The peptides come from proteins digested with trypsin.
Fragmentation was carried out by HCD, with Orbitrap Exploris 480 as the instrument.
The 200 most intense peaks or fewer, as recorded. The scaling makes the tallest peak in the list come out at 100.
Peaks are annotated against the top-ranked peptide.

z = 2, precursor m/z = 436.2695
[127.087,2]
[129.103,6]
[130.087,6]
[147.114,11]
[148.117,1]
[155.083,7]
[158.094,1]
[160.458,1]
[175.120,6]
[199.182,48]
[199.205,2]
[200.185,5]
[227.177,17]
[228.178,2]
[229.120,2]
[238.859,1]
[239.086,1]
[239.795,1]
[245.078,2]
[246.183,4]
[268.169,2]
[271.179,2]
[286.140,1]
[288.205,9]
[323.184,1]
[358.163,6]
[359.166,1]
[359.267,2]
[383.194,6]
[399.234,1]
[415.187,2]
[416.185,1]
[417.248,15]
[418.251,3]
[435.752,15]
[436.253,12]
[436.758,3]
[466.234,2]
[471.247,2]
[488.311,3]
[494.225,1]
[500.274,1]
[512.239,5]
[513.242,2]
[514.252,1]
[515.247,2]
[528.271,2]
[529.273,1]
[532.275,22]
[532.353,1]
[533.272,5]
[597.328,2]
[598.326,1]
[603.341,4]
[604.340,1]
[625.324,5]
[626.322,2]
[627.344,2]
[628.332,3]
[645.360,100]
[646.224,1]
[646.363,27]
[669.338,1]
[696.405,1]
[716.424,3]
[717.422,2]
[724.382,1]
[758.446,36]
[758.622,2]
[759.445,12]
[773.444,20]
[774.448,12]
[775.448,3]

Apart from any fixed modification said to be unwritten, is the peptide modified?
No, there is none to report.

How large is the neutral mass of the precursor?
Applying (m/z − 1.00728) × 2 yields 870.524 Da.

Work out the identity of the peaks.
* 158.094 = y1-NH3
* 175.120 = y1
* 199.182 = a2
* 200.185 = a2 iso1
* 227.177 = b2
* 228.178 = b2 iso1
* 229.120 = internal LD
* 245.078 = internal DE
* 271.179 = y2-NH3
* 288.205 = y2
* 323.184 = y5(2+)
* 358.163 = internal LDE
* 359.166 = internal LDE iso1
* 399.234 = y3-H2O
* 417.248 = y3
* 418.251 = y3 iso1
* 471.247 = internal LLDE
* 515.247 = y4-NH3
* 532.275 = y4
* 627.344 = y5-H2O
* 628.332 = y5-NH3
* 645.360 = y5
* 646.363 = y5 iso1
* 758.446 = y6
* 759.445 = y6 iso1

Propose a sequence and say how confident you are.
ILLDELR (0.99)

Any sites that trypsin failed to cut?
The peptide contains none.

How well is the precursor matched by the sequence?
By calculation the m/z is 436.2660, which means an error of +8.0 ppm.

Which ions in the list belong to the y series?
y1, y2, y3, y4, y5 and y6.